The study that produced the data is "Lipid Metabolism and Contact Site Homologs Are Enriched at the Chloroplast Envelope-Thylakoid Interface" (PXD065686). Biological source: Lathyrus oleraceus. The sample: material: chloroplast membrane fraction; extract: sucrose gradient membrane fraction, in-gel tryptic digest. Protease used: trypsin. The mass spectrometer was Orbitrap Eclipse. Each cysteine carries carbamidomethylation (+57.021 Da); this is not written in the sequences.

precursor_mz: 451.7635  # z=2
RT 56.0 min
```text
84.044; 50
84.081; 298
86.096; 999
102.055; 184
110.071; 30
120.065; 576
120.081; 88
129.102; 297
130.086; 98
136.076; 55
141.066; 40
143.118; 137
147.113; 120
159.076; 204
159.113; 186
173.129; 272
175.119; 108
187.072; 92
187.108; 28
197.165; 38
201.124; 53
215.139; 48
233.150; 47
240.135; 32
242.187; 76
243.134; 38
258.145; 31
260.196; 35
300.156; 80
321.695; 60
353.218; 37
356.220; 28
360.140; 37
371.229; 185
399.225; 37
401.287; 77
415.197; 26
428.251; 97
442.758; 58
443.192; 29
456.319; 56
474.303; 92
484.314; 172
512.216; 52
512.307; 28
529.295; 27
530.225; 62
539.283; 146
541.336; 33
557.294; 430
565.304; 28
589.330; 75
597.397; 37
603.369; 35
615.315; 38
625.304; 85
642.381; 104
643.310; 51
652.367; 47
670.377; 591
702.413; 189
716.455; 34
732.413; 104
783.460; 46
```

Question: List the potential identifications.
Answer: DALKEIIT, confident

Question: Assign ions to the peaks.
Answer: 86.096 imm. L/I | 670.377 b6 | 120.065 y1 | 557.294 b5 | 84.081 imm. K-NH3 | 159.076 a2 | 371.229 LKE internal | 102.055 y1-H2O | 484.314 LKEI internal | 539.283 b5-H2O | 642.381 a6 | 428.251 b4 | 187.072 b2 | 300.156 b3 | 242.187 LK internal | 442.758 parent-H2O++ | 84.044 imm. E-H2O | 215.139 y2-H2O | 652.367 b6-H2O | 233.150 y2 | 783.460 b7 | 243.134 EI internal | 353.218 LKE-H2O internal | 603.369 y5 | 716.455 y6 | 240.135 KE-H2O internal | 258.145 KE internal | 356.220 EII internal | 529.295 a5

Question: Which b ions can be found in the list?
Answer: b2, b3, b4, b5, b6 and b7.

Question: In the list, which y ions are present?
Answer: y1, y2, y5 and y6.

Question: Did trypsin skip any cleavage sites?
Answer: The sequence shows 1: after K4.